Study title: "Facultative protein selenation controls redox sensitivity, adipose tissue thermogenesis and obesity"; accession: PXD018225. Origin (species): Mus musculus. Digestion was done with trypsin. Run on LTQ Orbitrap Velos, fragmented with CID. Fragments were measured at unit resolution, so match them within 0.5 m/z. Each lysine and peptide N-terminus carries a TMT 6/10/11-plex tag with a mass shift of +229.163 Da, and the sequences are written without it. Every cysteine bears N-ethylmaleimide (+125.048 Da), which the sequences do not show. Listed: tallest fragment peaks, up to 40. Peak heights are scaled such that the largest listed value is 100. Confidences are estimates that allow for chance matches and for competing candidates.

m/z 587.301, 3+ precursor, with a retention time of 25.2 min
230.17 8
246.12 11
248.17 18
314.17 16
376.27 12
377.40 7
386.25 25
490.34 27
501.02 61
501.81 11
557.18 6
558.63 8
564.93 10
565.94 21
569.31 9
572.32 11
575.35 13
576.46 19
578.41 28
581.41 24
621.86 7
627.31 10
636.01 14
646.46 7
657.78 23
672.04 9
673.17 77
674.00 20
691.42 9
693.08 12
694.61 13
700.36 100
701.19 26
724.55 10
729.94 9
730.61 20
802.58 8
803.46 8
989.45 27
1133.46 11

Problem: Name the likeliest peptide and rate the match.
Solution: TFPACDGSHNK (very high, 99%)

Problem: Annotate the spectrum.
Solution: 314.17 [y3++]; 376.27 [y1]; 386.25 [y5++]; 490.34 [y2]; 575.35 [b3]; 581.41 [precursor-H2O+++]; 627.31 [y3]; 636.01 [b9++]; 646.46 [b4]; 693.08 [b10++]; 989.45 [b6]; 1133.46 [b8]

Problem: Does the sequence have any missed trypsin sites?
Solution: No missed sites.